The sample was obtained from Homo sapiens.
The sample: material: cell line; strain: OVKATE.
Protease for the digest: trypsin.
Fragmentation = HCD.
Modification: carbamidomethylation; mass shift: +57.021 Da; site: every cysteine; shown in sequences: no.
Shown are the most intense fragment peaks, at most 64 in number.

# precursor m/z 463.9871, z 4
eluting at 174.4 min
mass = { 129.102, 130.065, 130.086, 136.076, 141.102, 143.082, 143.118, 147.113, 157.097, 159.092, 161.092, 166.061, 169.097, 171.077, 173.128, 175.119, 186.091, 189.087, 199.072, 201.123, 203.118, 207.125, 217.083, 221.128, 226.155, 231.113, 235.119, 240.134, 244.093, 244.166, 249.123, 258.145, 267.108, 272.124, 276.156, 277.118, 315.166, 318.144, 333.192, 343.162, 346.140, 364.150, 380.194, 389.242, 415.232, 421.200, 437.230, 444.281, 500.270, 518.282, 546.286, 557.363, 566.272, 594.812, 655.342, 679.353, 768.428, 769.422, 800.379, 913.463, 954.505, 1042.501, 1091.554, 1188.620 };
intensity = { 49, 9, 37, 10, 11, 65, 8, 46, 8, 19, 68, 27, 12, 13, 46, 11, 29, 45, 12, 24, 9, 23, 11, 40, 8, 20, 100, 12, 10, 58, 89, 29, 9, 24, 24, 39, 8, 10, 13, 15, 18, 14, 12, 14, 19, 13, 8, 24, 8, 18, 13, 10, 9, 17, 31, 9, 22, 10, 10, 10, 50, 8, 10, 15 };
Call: STFESIPHWIHEIEK, probability 0.99
Mods: none | Elemental formula: C86H125N21O25 | Calculated mass: 1851.9155 Da | Share of listed intensity explained: 41% | Bond coverage: 10 of 14 | Protein: Ras-related protein Rab-19 (RAB19, A4D1S5) | Position in protein: 103-117 | Organism: Homo sapiens | Measured neutral mass: 1851.919 Da | Order not shown by the fragments: S1-T2, F3-I6
Identified fragments: 129.102 y1-18 | 130.086 y1-17 | 147.113 y1 | 159.092 immonium W | 161.092 a2 | 171.077 b2-18 | 189.087 b2 | 258.145 y2-18 | 276.156 y2 | 318.144 b3-18 | 346.140 int(FES-18) | 364.150 int(FES) | 380.194 int(IHE) | 389.242 y3 | 421.200 int(PHW) | 437.230 int(HWI) | 500.270 y4-18 | 518.282 y4 | 546.286 y8^2 | 566.272 int(WIHE) | 594.812 y9^2 | 655.342 y5 | 768.428 y6 | 954.505 y7 | 1188.620 y9